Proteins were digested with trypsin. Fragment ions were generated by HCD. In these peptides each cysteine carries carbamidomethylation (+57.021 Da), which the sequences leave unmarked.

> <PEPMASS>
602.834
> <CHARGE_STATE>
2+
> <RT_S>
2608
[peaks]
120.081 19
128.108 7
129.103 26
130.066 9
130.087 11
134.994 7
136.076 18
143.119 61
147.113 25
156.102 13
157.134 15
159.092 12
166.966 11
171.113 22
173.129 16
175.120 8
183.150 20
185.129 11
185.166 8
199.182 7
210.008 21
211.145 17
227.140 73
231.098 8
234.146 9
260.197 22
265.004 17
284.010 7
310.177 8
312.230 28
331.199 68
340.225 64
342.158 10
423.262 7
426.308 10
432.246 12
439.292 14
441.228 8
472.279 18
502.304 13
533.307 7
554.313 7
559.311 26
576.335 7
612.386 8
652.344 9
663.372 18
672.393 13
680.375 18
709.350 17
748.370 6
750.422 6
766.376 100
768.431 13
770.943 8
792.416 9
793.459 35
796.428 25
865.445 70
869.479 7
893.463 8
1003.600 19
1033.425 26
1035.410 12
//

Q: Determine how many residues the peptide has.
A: 12 residues in total.

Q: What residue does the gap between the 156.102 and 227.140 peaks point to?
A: They sit 71.038 apart, and that matches alanine (A) (residue mass 71.037).

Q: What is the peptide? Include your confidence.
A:
- [Acetyl]-LAIVGGGYTPSK [0.99]

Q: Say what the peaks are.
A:
128.108 a1
129.103 y1-H2O
130.087 y1-NH3
136.076 Y immonium
147.113 y1
156.102 b1
157.134 int(AI-CO)
185.129 int(AI)
227.140 b2
234.146 y2
312.230 a3
331.199 y3
340.225 b3
432.246 y4
439.292 b4
709.350 y7
748.370 y8-H2O
766.376 y8
865.445 y9